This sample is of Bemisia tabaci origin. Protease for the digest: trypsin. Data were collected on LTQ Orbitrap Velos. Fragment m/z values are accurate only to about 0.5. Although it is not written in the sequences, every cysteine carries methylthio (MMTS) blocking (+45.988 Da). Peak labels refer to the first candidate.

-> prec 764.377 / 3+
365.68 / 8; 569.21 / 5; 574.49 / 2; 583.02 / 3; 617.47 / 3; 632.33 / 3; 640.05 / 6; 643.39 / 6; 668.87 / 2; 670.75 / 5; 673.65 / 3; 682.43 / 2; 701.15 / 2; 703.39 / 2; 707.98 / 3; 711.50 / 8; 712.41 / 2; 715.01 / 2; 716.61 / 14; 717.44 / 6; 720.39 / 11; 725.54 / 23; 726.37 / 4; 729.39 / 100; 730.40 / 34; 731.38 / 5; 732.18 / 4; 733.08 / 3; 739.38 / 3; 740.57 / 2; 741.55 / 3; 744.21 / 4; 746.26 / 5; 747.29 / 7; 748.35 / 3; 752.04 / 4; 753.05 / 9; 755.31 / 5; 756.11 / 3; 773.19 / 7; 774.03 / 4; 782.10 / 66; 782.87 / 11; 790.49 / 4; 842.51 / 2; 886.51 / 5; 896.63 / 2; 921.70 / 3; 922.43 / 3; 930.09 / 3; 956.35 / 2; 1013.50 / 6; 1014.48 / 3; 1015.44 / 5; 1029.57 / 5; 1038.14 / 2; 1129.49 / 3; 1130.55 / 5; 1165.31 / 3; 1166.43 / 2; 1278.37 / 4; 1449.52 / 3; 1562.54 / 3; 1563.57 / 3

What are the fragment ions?
365.68 -> y7^2, 632.33 -> y6, 711.50 -> y7-18, 716.61 -> b12-18^2, 725.54 -> b12^2, 729.39 -> y7, 782.10 -> b13^2, 842.51 -> y8, 930.09 -> y16^2, 1013.50 -> y10, 1014.48 -> y10 13C, 1038.14 -> y18^2, 1449.52 -> b12

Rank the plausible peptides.
TDSEYVHWFIGNIPGNNLSK [0.99]